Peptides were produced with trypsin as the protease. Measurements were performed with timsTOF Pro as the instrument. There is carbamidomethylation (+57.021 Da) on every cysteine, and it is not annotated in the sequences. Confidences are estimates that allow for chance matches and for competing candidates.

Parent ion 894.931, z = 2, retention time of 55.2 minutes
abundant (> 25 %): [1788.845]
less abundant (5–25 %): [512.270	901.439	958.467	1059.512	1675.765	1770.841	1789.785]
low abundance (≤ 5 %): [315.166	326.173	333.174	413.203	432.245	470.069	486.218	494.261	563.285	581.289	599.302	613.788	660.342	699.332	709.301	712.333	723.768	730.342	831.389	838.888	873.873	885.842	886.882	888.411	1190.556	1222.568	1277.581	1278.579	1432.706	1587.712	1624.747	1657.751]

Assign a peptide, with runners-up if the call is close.
LPDSVSMTGPSGPMVEGK
ID confidence: high
Not ruled out: n/a

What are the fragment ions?
333.174 y(3), 432.245 y(4), 563.285 y(5), 660.342 y(6), 901.439 y(9), 958.467 y(10), 1059.512 y(11), 1190.556 y(12), 1277.581 y(13), 1675.765 y(17), 326.173 b(3), 413.203 b(4), 512.270 b(5), 599.302 b(6), 730.342 b(7), 831.389 b(8), 888.411 b(9), 315.166 y(3)-H2O, 1657.751 y(17)-H2O, 494.261 b(5)-H2O, 581.289 b(6)-H2O, 712.333 b(7)-H2O, 1788.845 prec, 486.218 int(PDSVS)